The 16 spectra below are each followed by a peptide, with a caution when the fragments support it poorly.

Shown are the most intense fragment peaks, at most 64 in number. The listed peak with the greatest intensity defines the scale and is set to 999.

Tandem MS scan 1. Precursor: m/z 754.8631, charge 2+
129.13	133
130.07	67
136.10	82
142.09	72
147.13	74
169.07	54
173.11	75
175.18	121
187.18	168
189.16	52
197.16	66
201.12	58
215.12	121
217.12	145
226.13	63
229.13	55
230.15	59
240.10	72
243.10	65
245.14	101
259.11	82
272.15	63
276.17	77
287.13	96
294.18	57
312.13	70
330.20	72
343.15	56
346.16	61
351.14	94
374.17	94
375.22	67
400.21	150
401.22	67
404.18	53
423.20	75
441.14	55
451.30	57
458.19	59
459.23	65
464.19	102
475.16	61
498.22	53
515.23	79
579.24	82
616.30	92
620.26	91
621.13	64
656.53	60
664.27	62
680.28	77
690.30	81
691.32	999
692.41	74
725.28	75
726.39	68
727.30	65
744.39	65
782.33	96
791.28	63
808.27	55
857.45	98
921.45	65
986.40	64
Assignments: 147.13 [y1], 294.18 [y2], 351.14 [y3], 464.19 [y4], 579.24 [y5], 680.28 [y6], 808.27 [y7], 921.45 [y8], 215.12 [b2], 330.20 [b3], 459.23 [b4], 129.13 [y1-H2O], 276.17 [y2-H2O], 791.28 [y7-NH3], 197.16 [b2-H2O], 312.13 [b3-H2O], 441.14 [b4-H2O], 187.18 [a2]
Call: LTDEELQTDLGM[Oxidation]K
ID confidence: confident, 99%
Error: +2.7 ppm
Matched intensity: 26%
Protein: NAD(+) hydrolase SARM1 (Sarm1, Q6PDS3)
Protein positions: 446-458
Order taken from the database: L1-T2

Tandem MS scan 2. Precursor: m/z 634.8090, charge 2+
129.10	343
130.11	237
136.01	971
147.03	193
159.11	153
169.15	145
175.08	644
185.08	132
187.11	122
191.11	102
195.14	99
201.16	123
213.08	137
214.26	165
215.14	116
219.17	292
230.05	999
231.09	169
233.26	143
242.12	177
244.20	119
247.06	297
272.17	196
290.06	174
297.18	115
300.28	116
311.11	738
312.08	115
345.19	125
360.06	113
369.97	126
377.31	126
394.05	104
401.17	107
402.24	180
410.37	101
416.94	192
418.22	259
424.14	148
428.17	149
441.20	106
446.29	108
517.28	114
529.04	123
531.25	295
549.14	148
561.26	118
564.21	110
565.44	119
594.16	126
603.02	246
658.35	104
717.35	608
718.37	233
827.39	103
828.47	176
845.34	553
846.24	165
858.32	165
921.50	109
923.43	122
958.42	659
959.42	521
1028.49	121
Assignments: 175.08 [y1], 290.06 [y2], 418.22 [y3], 531.25 [y4], 717.35 [y5], 845.34 [y6], 958.42 [y7], 311.11 [b2], 424.14 [b3], 401.17 [y3-NH3], 827.39 [y6-H2O], 159.11 [immonium W], 718.37 [y5 13C], 846.24 [y6 13C]
Call: YM[Oxidation]IQWIQDR
ID confidence: confident, 99%
Error: +1.2 ppm
Matched intensity: 34%
Protein: Glycerophosphocholine cholinephosphodiesterase ENPP6 (Enpp6, Q8BGN3)
Protein positions: 219-227
Order taken from the database: Y1-M2

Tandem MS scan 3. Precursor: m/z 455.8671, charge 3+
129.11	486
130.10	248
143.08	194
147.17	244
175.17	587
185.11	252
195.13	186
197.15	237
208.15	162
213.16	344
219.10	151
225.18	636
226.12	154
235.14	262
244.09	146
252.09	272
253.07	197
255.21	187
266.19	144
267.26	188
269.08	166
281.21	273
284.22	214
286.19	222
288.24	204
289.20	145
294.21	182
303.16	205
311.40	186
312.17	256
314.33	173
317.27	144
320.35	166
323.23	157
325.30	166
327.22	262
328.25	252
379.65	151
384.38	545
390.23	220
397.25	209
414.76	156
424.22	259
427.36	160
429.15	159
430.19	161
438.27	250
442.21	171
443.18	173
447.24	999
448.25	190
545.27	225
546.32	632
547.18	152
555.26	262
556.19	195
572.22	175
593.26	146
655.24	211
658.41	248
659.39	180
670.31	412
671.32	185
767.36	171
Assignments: 175.17 [y1], 303.16 [y2], 390.23 [y3], 447.24 [y4], 546.32 [y5], 225.18 [b2], 312.17 [b3], 443.18 [b4], 572.22 [b5], 286.19 [y2-NH3], 430.19 [y4-NH3], 655.24 [b6-H2O], 197.15 [a2], 448.25 [y4 13C], 547.18 [y5 13C]
Call: SHSMETM[Oxidation]VGSQR
ID confidence: probable, 95%
Error: -1.3 ppm
Matched intensity: 32%
Protein: Rap1 GTPase-activating protein 2 (Rap1gap2, Q5SVL6)
Protein positions: 486-497
Order taken from the database: S1-H2, T6-M7

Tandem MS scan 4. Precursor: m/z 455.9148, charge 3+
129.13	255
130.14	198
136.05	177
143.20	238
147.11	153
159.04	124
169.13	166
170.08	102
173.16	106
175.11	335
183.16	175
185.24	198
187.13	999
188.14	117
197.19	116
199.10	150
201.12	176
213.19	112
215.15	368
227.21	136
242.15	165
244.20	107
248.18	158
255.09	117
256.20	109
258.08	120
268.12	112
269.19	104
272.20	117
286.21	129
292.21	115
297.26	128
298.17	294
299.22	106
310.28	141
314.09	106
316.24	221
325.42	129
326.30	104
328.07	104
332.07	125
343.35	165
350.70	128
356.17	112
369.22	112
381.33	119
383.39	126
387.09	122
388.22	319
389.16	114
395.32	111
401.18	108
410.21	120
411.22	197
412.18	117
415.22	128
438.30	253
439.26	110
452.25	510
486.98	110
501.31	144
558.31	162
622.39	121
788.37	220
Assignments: 147.11 [y1], 248.18 [y2], 395.32 [y3], 452.25 [y4], 622.39 [y6], 215.15 [b2], 316.24 [b3], 129.13 [y1-H2O], 197.19 [b2-H2O], 298.17 [b3-H2O], 187.13 [a2]
Call: TLTLVDTGIGM[Oxidation]TK
ID confidence: possible, 50%
Other contenders: TLTIVDTGIGM[Oxidation]TK [possible, 50%]

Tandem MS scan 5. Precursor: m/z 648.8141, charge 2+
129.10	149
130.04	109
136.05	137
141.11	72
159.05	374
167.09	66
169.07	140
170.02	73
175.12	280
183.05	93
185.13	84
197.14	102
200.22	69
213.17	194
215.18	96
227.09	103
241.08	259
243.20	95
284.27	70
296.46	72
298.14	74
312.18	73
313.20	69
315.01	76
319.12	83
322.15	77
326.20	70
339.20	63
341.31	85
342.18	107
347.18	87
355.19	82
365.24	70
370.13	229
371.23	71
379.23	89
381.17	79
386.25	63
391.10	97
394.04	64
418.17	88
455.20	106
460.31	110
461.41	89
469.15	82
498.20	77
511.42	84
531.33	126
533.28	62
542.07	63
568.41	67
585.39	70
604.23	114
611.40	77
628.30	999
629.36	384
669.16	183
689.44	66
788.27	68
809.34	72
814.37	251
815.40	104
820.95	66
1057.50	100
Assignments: 175.12 [y1], 347.18 [y3], 460.31 [y4], 531.33 [y5], 628.30 [y6], 814.37 [y7], 241.08 [b2], 370.13 [b3], 669.16 [b5], 611.40 [y6-NH3], 213.17 [a2], 342.18 [a3], 455.20 [a4], 809.34 [a7], 159.05 [immonium W], 371.23 [b3 13C], 629.36 [y6 13C], 815.40 [y7 13C]
Call: [Ammonia-loss]-QEEIWPALGDR
ID confidence: confident, 99%
Error: -0.7 ppm
Matched intensity: 51%
Protein: Huntingtin (Htt, P42859)
Protein positions: 1102-1112
Order taken from the database: Q1-E2, G9-D10

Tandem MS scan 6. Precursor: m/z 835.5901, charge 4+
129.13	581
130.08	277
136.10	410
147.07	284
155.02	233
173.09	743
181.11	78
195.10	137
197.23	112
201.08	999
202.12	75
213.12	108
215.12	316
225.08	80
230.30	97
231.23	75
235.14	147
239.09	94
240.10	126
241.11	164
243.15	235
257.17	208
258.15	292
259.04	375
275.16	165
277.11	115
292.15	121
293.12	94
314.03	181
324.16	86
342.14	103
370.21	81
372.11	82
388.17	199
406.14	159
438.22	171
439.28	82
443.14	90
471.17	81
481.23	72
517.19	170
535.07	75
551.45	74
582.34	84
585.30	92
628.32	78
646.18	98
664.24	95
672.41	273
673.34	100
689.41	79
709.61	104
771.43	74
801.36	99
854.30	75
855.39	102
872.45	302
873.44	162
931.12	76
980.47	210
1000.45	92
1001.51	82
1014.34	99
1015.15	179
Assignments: 147.07 [y1], 275.16 [y2], 438.22 [y3], 585.30 [y4], 672.41 [y5], 801.36 [y6], 872.45 [y7], 1000.45 [y8], 551.45 [y9++], 1015.15 [y16++], 709.61 [y17+++], 201.08 [b2], 314.03 [b3], 443.14 [b4], 129.13 [y1-H2O], 257.17 [y2-H2O], 258.15 [y2-NH3], 854.30 [y7-H2O], 855.39 [y7-NH3], 173.09 [a2], 136.10 [immonium Y], 673.34 [y5 13C], 873.44 [y7 13C]
Call: AELEEM[Oxidation]EEVHPS[Phospho]DEEEEETKAESFYQK as its M+1 isotope
ID confidence: probable, 90%
Other contenders: AELEEM[Oxidation]EEVHPSDEEEEET[Phospho]KAESFYQK as its M+1 isotope [unlikely, 5%]
Matched intensity: 53%
Protein: Microtubule-associated protein 1A (Map1a, Q9QYR6)
Protein positions: 656-682
Order taken from the database: A1-E2, E5-H10, S12-E18

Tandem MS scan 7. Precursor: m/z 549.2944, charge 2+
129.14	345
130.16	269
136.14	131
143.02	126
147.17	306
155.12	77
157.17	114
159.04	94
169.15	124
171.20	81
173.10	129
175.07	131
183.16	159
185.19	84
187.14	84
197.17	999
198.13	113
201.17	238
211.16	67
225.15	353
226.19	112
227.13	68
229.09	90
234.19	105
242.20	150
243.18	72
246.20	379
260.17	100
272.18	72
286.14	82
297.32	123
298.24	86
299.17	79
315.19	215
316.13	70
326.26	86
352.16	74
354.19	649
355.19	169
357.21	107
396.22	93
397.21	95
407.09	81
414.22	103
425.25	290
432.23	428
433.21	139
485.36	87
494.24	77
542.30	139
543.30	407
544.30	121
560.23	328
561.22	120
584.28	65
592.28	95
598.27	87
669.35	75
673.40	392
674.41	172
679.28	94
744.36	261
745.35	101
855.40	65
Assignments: 147.17 [y1], 246.20 [y2], 432.23 [y4], 560.23 [y5], 673.40 [y6], 744.36 [y7], 225.15 [b2], 354.19 [b3], 425.25 [b4], 129.14 [y1-H2O], 357.21 [y3-H2O], 414.22 [y4-H2O], 542.30 [y5-H2O], 543.30 [y5-NH3], 855.40 [y8-H2O], 197.17 [a2], 326.26 [a3], 397.21 [a4], 355.19 [b3 13C], 433.21 [y4 13C], 544.30 [y5-NH3 13C], 561.22 [y5 13C], 674.41 [y6 13C], 745.35 [y7 13C]
Call: [Gln->pyro-Glu]-QIEALQGEVK
ID confidence: confident, 99%
Error: -2.0 ppm
Matched intensity: 61%
Protein: Early endosome antigen 1 (Eea1, Q8BL66)
Protein positions: 974-983
Order taken from the database: Q1-I2, G7-E8

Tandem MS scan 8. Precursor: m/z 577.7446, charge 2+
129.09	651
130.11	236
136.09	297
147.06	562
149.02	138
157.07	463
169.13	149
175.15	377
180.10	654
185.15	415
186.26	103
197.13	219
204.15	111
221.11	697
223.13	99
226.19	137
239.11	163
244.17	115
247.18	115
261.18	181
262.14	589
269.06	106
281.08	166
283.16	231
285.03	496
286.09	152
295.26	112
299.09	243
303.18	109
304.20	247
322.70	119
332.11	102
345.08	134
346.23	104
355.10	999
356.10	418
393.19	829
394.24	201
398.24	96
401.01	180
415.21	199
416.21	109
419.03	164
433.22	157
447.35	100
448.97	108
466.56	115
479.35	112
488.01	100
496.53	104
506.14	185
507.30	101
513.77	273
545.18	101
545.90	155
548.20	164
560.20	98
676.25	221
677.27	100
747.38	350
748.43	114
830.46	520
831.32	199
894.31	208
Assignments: -
Call: unassigned

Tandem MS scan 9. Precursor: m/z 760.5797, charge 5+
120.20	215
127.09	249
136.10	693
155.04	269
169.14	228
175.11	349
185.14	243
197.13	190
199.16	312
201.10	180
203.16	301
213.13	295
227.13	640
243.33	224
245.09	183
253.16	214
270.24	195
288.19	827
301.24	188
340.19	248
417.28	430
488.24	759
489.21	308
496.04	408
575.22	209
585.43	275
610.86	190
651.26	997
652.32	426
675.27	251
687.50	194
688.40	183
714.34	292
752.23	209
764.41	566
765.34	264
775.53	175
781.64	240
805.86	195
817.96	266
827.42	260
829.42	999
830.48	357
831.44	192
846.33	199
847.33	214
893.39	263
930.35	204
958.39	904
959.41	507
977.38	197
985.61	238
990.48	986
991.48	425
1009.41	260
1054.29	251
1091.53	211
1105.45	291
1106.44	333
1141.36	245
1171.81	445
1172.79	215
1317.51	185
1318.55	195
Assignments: 175.11 [y1], 288.19 [y2], 488.24 [y4], 651.26 [y5], 764.41 [y6], 893.39 [y7], 990.48 [y8], 496.04 [y8++], 1091.53 [y9], 1141.36 [y19++], 270.24 [b2], 585.43 [b5], 714.34 [b6], 829.42 [b7], 958.39 [b8], 1105.45 [b9], 1317.51 [b11], 985.61 [b17++], 1054.29 [b18++], 752.23 [b19+++], 253.16 [b2-NH3], 417.28 [b3 or y3], 120.20 [immonium F], 136.10 [immonium Y], 489.21 [y4 13C], 652.32 [y5 13C], 765.34 [y6 13C], 830.48 [b7 13C], 959.41 [b8 13C], 991.48 [y8 13C]
Call: LRFPAEDEFPDLSSHNNHM[Oxidation]AK[Acetyl]VLTPELYAELR as its M+1 isotope
ID confidence: confident, 98%
Matched intensity: 61%
Protein: Creatine kinase B-type (Ckb, Q04447)
Protein positions: 12-43
Order taken from the database: L1-R2, F3-A5, P10-D11, L12-S13, S14-N17, A20-L23, A29-E30

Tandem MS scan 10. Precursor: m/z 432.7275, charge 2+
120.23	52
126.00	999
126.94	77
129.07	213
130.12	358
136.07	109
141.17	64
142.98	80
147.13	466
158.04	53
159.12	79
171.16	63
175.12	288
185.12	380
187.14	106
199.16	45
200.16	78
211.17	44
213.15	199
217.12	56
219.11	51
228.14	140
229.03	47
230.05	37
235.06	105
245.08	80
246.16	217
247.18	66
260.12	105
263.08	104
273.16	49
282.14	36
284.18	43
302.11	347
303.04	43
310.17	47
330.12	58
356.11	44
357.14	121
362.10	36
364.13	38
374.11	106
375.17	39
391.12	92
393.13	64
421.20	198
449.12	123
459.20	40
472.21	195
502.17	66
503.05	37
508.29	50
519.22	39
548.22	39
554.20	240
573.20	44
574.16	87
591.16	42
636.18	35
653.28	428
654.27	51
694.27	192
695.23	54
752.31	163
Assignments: 147.13 [y1], 246.16 [y2], 508.29 [y4], 694.27 [y6], 228.14 [b2], 357.14 [b3], 472.21 [b4], 129.07 [y1-H2O], 130.12 [y1-NH3], 211.17 [b2-NH3], 142.98 [a1], 200.16 [a2], 695.23 [y6 13C]
Call: K[Acetyl]GEDFVK
ID confidence: possible, 60%
Other contenders: [Acetyl]-KGEDFVK [possible, 40%]
Protein: Malate dehydrogenase, mitochondrial (Mdh2, P08249)
Protein positions: 329-335

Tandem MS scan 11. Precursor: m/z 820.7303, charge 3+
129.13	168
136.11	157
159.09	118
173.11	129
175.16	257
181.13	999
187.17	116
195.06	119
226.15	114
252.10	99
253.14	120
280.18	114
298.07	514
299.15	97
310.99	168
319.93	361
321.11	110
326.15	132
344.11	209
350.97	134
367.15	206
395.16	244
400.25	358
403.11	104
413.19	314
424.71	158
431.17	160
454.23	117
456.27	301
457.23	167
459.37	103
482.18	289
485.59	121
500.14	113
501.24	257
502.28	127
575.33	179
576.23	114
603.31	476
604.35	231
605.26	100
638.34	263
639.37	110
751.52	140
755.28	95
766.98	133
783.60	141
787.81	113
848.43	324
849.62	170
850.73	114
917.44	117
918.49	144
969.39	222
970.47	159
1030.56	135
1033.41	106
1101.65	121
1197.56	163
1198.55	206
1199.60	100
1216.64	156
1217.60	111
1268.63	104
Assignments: 175.16 [y1], 400.25 [y3], 501.24 [y4], 638.34 [y5], 319.93 [y5++], 751.52 [y6], 848.43 [y7], 456.27 [b4], 603.31 [b5], 350.97 [b6++], 918.49 [b8], 1033.41 [b9], 917.44 [y8-H3PO4], 1101.65 [y10-H3PO4], 1216.64 [y11-H3PO4], 129.13 [a1], 575.33 [a5], 424.71 [y7++ or b7++], 1030.56 [y9-H3PO4 or b19-H3PO4++], 604.35 [b5 13C], 639.37 [y5 13C], 849.62 [y7 13C], 1217.60 [y11-H3PO4 13C]
Call: RGIEFPM[Oxidation]ADLDALS[Phospho]PIHTPQR
ID confidence: confident, 99%
Error: +0.9 ppm
Matched intensity: 40%
Protein: TOM1-like protein 2 (Tom1l2, Q5SRX1)
Protein positions: 147-167
Order taken from the database: R1-E4, M7-A8, L10-S14, P19-Q20

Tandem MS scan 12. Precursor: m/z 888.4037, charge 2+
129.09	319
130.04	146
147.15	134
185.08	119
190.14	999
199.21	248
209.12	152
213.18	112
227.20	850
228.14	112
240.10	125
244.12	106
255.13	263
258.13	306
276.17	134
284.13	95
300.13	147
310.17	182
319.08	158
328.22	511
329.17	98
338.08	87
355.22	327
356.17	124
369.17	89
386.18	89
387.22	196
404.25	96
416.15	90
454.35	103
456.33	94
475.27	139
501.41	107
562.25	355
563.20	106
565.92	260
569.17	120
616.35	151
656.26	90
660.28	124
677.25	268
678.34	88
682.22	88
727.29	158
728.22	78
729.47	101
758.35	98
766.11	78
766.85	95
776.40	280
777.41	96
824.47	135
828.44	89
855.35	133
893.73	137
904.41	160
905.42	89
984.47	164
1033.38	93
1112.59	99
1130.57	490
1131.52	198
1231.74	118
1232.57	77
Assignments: 147.15 [y1], 276.17 [y2], 404.25 [y3], 475.27 [y4], 562.25 [y5], 677.25 [y6], 776.40 [y7], 904.41 [y8], 1033.38 [y9], 1130.57 [y10], 565.92 [y10++], 1231.74 [y11], 616.35 [y11++], 729.47 [y13++], 190.14 [b1], 319.08 [b2], 416.15 [b3], 129.09 [y1-H2O], 258.13 [y2-H2O], 386.18 [y3-H2O], 387.22 [y3-NH3], 660.28 [y6-NH3], 758.35 [y7-H2O], 1112.59 [y10-H2O], 563.20 [y5 13C], 678.34 [y6 13C], 777.41 [y7 13C], 905.42 [y8 13C], 1131.52 [y10 13C], 1232.57 [y11 13C]
Call: [Acetyl]-M[Oxidation]EPETPEKVDSAQEK
ID confidence: confident, 99%
Error: -0.1 ppm
Matched intensity: 52%
Protein: Jouberin (Ahi1, Q8K3E5)
Protein positions: 1-15
Order taken from the database: none

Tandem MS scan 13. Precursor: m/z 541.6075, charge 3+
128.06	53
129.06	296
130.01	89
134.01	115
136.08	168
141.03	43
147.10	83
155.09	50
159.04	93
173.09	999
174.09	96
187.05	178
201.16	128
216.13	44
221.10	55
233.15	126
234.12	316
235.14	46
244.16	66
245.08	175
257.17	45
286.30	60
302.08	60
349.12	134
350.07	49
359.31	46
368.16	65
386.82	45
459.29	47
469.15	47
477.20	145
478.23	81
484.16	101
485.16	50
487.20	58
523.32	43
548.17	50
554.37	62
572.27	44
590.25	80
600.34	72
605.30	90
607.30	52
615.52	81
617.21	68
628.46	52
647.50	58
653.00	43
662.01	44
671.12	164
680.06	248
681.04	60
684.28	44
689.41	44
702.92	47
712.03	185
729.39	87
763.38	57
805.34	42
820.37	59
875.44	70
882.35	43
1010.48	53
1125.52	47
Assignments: 147.10 [y1], 234.12 [y2], 349.12 [y3], 590.25 [y5], 689.41 [y6], 875.44 [y8], 647.50 [y11++], 712.03 [y12++], 201.16 [b2], 805.34 [b7], 129.06 [y1-H2O], 216.13 [y2-H2O], 572.27 [y5-H2O], 173.09 [a2], 302.08 [a3], 605.30 [a5], 477.20 [y4 or b4]
Call: TVEM[Oxidation]RDGEVIKDSK
ID confidence: confident, 99%
Error: +1.6 ppm
Matched intensity: 44%
Protein: Glial fibrillary acidic protein (Gfap, P03995)
Protein positions: 409-422
Order taken from the database: T1-V2, M4-D6, I10-K11

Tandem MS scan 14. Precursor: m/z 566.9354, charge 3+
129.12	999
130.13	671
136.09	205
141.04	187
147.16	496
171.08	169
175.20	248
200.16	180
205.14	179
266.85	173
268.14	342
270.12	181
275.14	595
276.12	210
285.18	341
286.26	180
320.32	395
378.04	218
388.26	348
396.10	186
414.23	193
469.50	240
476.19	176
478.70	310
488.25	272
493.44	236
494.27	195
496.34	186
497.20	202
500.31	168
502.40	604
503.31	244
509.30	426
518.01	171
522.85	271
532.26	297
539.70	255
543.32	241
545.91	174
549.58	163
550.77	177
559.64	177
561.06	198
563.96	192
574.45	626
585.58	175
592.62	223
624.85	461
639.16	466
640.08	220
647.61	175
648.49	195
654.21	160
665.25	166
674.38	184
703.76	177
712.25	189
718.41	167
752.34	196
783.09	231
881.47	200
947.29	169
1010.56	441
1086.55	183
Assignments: 147.16 [y1], 275.14 [y3], 388.26 [y4], 502.40 [y5], 320.32 [y6++], 752.34 [y7], 881.47 [y8], 1010.56 [y9], 574.45 [y10++], 129.12 [b2], 947.29 [b8], 200.16 [y2-H2O], 561.06 [prec-H2O+++], 503.31 [y5 13C]
Call: AGM[Oxidation]EFHEELHNLGAK
ID confidence: confident, 99%
Error: +0.7 ppm
Matched intensity: 33%
Protein: Inactive phospholipase C-like protein 1 (Plcl1, Q3USB7)
Protein positions: 999-1013
Order taken from the database: A1-G2, M3-F5, G13-A14

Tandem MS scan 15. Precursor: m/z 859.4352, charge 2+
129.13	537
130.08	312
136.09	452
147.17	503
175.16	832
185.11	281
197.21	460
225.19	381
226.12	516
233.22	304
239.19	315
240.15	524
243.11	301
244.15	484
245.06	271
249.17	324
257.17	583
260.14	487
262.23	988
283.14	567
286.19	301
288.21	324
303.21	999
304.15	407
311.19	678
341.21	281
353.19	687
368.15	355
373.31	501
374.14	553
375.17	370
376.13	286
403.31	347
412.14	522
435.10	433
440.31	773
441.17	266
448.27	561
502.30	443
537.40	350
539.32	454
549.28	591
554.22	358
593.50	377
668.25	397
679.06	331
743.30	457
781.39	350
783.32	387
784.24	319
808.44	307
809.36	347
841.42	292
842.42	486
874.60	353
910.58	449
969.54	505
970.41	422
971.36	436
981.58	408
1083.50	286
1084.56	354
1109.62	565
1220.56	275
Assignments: 175.16 [y1], 303.21 [y2], 440.31 [y3], 539.32 [y4], 668.25 [y5], 781.39 [y6], 910.58 [y7], 981.58 [y8], 1109.62 [y9], 225.19 [b2], 353.19 [b3], 808.44 [b7], 1220.56 [y10-NH3], 197.21 [a2], 441.17 [y3 13C]
Call: [Ammonia-loss]-QLQQQQAELEVHQR
ID confidence: confident, 99%
Error: +0.9 ppm
Matched intensity: 27%
Protein: Aryl hydrocarbon receptor nuclear translocator 2 (Arnt2, Q61324)
Protein positions: 440-453
Order taken from the database: Q1-L2

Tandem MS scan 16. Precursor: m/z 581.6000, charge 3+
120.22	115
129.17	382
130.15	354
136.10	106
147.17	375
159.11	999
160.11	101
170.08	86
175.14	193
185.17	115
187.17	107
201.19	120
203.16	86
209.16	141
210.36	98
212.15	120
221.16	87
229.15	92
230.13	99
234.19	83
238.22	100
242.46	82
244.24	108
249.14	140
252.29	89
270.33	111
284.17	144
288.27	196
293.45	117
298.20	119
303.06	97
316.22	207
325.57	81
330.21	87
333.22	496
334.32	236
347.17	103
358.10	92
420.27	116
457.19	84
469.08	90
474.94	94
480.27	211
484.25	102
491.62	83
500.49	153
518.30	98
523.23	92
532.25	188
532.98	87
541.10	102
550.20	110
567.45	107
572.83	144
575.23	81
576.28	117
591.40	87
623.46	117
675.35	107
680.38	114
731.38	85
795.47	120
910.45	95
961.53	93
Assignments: 147.17 [y1], 333.22 [y2], 480.27 [y3], 680.38 [y5], 795.47 [y6], 910.45 [y7], 347.17 [b3], 484.25 [b4], 293.45 [b5++], 474.94 [b8++], 532.25 [b9++], 129.17 [y1-H2O], 316.22 [y2-NH3], 330.21 [b3-NH3], 159.11 [immonium W]
Call: M[Oxidation]KAHTM[Oxidation]TDDVTFWK
ID confidence: confident, 99%
Error: -1.3 ppm
Matched intensity: 40%
Protein: Clathrin heavy chain 1 (Cltc, Q68FD5)
Protein positions: 99-112
Order taken from the database: M1-A3, M6-T7, V10-T11

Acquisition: Sample from Mus musculus. The peptides were measured on Orbitrap Fusion Lumos. Fragment tolerance: 0.5 m/z.